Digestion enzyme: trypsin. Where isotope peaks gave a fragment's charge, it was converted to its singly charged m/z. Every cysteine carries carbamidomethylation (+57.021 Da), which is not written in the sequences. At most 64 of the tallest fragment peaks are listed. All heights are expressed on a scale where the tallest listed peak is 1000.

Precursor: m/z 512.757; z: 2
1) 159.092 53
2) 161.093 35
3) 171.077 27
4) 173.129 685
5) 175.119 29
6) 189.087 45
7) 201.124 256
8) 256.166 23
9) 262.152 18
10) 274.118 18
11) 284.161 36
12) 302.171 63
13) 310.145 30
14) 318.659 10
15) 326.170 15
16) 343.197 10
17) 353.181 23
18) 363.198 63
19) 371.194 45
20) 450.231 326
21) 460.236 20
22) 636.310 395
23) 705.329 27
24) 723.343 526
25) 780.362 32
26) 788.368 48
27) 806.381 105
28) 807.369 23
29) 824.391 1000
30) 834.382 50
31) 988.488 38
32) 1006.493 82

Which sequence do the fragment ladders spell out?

Given a precursor m/z of 512.757 and a charge of 2+, the neutral mass equals 1023.499 Da.

The y series goes from the C-terminus, and its starting value is water plus a proton (19.018):
y1 175.119: +156.101 = R
y2 262.152: +87.033 = S
y3 363.198: +101.046 = T
y4 450.231: +87.033 = S
y5 636.310: +186.079 = W
y6 723.343: +87.033 = S
y7 824.391: +101.048 = T
Taking the last y ion from MH+ leaves 200.12 = maybe L/I + S, or T + V; order not shown

b ladder as read from the N-terminus, with a proton (1.007) as the base:
b2 201.124: +200.117 = maybe L/I + S, or T + V; order not shown
b3 302.171: +101.047 = T

That gives (200.117 Da)TSWSTSR; these steps do not settle the rest.

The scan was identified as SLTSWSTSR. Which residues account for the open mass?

200.117 Da is SL, whose residues add up to 200.116.
Calculated mass 1023.499 Da; observed 1023.499 Da.

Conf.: 99%
Marked peaks: 175.12 y1; 262.15 y2; 363.20 y3; 450.23 y4; 636.31 y5; 318.66 y5 2+; 723.34 y6; 824.39 y7; 201.12 b2; 302.17 b3; 310.15 y5-NH3 2+; 705.33 y6-H2O; 806.38 y7-H2O; 807.37 y7-NH3; 460.24 y8-H2O 2+; 284.16 b3-H2O; 371.19 b4-H2O; 173.13 a2; 161.09 internal TS-CO; 171.08 internal TS-H2O; 189.09 internal TS; 274.12 internal SW; 159.09 imm(W)